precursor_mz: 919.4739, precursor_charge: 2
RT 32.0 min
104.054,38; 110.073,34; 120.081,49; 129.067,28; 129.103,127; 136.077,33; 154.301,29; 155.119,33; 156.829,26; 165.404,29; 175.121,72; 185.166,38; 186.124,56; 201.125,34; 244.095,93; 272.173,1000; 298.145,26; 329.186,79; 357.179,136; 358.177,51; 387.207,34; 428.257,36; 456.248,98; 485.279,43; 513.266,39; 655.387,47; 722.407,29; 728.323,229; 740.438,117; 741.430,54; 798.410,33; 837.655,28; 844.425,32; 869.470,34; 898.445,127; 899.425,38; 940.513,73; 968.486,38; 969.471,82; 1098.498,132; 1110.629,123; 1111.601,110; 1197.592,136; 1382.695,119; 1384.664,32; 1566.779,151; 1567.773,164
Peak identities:
y(1) +R: 175.121
y(2) +P: 272.173
y(3) +D: 387.207
y(6) +PED: 728.323
y(8) +GI: 898.445
y(9) +A: 969.471
y(10) +E: 1098.498
y(11) +V: 1197.592
y(13) +GK: 1382.695
b(2) +GA: 129.067
b(3) +D: 244.095
b(4) +L: 357.179
b(5) +V: 456.248
b(6) +G: 513.266
b(8) +KV: 740.438
b(9) +E: 869.470
b(10) +A: 940.513
b(12) +GI: 1110.629
b(16): 1566.779
a(4): 329.186
internal GK: 186.124
b(16) iso1: 1567.773
Best hit: GADLVGKVEAGIPEDDPR, 0.99
Modifications: none | Formula: C78H128N22O29 | Monoisotopic mass: 1836.9218 Da | Precursor mass error: +6.2 ppm | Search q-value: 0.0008 | Observed mass: 1836.933 Da | Termini: one end was not made by the enzyme | Order taken from the database: G1-A2, G11-I12, P13-D15

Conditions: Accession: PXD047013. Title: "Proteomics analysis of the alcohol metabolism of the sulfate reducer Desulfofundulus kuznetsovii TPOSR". The sample material stems from Desulfofundulus sp. TPOSR. Cell pellets sonicated in Tris-HCl, reduced (DTT), denatured (urea), alkylated (acrylamide), protein aggregation capture on magnetic beads, trypsin digestion, C8 cleanup; nanoLC C18 50 min gradient, Orbitrap Exploris 480 MS/MS, label-free quantification. Conditions of this sample: strain: TPOSR (DSM 110707); genome: GCF_011393055.1; material: cells; treatment: methanol (20 mM) as electron donor; time: mid-exponential phase. The digest was prepared with trypsin. Mass spectrometer: Orbitrap Exploris 480. Fragmentation method: HCD.